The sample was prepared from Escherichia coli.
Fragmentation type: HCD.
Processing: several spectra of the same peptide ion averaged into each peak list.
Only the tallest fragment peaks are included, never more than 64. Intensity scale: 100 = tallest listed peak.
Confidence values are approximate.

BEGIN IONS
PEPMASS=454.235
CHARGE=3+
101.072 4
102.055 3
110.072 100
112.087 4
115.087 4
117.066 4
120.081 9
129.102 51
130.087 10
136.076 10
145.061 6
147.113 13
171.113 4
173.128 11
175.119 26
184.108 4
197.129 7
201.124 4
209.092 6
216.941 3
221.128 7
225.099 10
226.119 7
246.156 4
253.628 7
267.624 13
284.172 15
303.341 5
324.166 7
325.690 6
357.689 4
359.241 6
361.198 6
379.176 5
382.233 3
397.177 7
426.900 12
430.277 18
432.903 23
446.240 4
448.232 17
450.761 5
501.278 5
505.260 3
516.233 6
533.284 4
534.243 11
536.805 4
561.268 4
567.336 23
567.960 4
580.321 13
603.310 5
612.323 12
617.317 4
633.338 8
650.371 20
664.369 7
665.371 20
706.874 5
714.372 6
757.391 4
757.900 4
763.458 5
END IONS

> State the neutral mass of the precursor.
1359.683 Da. Working: subtract the proton mass 1.00728 from the m/z, then multiply by 3.

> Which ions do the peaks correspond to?
175.119 -> y1 +R, 359.241 -> y3 +AL, 430.277 -> y4 +A, 567.336 -> y5 +H, 284.172 -> y5++, 714.372 -> y6 +M(+15.99), 357.689 -> y6++, 533.284 -> y9++ +THL, 612.323 -> y11++ +SA, 225.099 -> b2 +HS, 534.243 -> b5 +ATH, 267.624 -> b5++, 324.166 -> b6++ +L, 650.371 -> y6-CH4SO, 325.690 -> y6-CH4SO++, 763.458 -> y7-CH4SO, 501.278 -> y9-CH4SO++, 580.321 -> y11-CH4SO++, 603.310 -> y11-H2O++, 379.176 -> b4-H2O, 516.233 -> b5-H2O, 432.903 -> precursor-CH4SO+++, 448.232 -> precursor-H2O+++, 397.177 -> int(SATH), 110.072 -> immonium H, 112.087 -> immonium R-NH3

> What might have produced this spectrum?
HSATHLM(+15.99)HAALR, probability 99%

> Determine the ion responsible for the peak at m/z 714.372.
It is y6 at m/z 714.372: the last 6 residues (MHAALR), charge 1+.

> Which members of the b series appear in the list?
b2, b5 and b6.

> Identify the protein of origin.
Alanine--tRNA ligase (alaS, P00957), residues 564 to 575.